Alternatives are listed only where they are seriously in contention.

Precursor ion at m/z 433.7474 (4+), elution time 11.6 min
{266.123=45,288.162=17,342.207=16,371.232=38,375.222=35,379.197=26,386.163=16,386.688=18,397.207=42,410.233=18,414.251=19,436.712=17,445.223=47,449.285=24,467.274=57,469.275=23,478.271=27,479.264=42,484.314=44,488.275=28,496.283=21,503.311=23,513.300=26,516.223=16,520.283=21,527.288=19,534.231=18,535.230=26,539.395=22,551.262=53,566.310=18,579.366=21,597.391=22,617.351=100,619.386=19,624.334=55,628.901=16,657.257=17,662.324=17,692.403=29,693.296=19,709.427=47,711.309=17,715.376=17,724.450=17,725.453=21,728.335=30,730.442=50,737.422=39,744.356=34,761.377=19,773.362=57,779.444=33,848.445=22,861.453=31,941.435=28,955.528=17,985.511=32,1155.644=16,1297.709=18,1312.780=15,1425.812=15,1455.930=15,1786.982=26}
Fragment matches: 375.222 [y3 +KLD], 503.311 [y4 +K], 617.351 [y5 +N], 730.442 [y6 +I], 1312.780 [y12], 266.123 [b2 +HQ], 534.231 [b6], 662.324 [b7 +K], 761.377 [b8 +V], 445.223 [b9(2+) +Q], 619.386 [y11-H2O(2+)], 516.223 [b6-H2O], 744.356 [b8-NH3], 436.712 [b9-NH3(2+)], 985.511 [b10-NH3], 342.207 [internal GGKV], 371.232 [internal NKK], 397.207 [internal PGGGK], 469.275 [internal QIIN], 484.314 [internal INKK], 496.283 [internal PGGGKV]
Peptide call: HQPGGGKVQIINKKLD
Confidence: very strong, 99%
Other possibilities: none close
Modified residues: none; Elemental formula: C76H130N24O22; Calculated mass: 1730.9792 Da; Precursor mass error: -10.8 ppm; Intensity explained: 37%; Backbone bonds with an ion: 10 of 15; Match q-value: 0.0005; Protein's organism: Rattus norvegicus; Observed mass: 1730.960 Da; Residues the ladder does not order: H1-Q2, P3-G4, K14-D16

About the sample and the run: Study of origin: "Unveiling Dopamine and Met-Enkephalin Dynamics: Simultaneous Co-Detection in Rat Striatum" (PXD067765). The sample derives from Rattus norvegicus. Sample conditions: material: striatal slice releasate; extract: C18 microbead capture. Protease: none. Measured on timsTOF Pro 2.